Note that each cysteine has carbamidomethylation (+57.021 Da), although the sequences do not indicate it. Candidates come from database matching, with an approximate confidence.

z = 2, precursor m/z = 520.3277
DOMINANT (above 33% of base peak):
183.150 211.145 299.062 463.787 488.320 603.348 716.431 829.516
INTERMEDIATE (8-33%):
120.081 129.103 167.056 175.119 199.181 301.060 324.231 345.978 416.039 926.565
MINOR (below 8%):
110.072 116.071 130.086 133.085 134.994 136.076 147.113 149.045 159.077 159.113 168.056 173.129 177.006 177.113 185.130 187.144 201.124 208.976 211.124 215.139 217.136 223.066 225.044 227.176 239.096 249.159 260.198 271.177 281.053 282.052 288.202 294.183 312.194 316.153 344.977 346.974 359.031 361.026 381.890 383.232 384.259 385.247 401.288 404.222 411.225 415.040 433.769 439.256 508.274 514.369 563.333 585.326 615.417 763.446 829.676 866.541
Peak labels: [(175.12, "y1 +R"), (288.20, "y2 +I"), (401.29, "y3 +L"), (488.32, "y4 +S"), (603.35, "y5 +D"), (716.43, "y6 +I"), (829.52, "y7 +L"), (926.57, "y8 +P"), (463.79, "y8^2"), (211.15, "b2 +LP"), (324.23, "b3 +L"), (271.18, "y2-NH3"), (384.26, "y3-NH3"), (183.15, "a2"), (173.13, "int. SL-CO"), (199.18, "int. LI-CO"), (201.12, "int. SL"), (227.18, "int. LI"), (316.15, "int. IDS"), (439.26, "int. PLID")]
Call: LPLIDSLIR
ID confidence: 0.99
Modified residues: none
Formula: C48H86N12O13
Precursor mass error: -2.8 ppm
Protein: Protein SAAL1 (SAAL1, Q96ER3)
Position in protein: 350-358
Residues the ladder does not order: none

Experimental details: Organism(s): Homo sapiens. How were the ions fragmented? By HCD.